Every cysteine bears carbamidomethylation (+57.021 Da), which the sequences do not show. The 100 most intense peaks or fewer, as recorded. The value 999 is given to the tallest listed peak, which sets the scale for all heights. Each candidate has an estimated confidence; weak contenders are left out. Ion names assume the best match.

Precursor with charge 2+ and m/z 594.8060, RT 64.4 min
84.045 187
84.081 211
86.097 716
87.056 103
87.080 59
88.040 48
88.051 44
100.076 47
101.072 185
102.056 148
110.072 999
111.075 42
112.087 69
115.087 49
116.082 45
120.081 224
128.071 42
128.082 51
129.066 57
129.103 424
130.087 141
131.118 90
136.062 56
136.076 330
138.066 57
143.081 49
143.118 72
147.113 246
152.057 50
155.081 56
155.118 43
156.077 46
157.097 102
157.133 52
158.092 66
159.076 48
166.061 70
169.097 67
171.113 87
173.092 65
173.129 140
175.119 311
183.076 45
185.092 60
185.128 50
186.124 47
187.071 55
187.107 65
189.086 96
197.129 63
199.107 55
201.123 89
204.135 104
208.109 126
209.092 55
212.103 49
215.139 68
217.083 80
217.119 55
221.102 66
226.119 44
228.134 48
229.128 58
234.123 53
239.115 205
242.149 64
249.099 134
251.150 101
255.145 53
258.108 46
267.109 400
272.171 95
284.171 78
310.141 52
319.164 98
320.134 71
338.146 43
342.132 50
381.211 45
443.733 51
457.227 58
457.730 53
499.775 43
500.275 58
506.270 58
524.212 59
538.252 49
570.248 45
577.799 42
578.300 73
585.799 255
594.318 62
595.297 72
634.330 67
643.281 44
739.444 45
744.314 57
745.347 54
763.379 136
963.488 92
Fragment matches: 175.119 (y1 +R), 272.171 (y2 +P), 506.270 (y4 +FS), 634.330 (y5 +Q), 763.379 (y6 +E), 963.488 (y8 +TV), 226.119 (b2 +QP), 158.092 (y1-NH3), 255.145 (y2-NH3), 208.109 (b2-H2O), 209.092 (b2-NH3), 310.141 (b3-NH3), 538.252 (b5-NH3), 101.072 (a1), 585.799 (p-H2O^2), 84.045 (Imm-E-H2O), 102.056 (Imm-E), 112.087 (Imm-R-NH3), 120.081 (Imm-F)
Candidate: QPTVEQFSPR - 0.99
Chemical formula: C52H81N15O17; Theoretical neutral mass: 1187.5935 Da; Mass error: +3.3 ppm; Cleavages seen: 6 of 9; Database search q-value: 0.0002; Organism: Caenorhabditis elegans; Measured neutral mass: 1187.597 Da

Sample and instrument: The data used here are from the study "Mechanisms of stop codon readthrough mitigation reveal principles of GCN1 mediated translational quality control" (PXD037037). The study covers Caenorhabditis elegans and Homo sapiens. Enzyme: trypsin. Fragmentation: HCD; instrument: Q Exactive HF.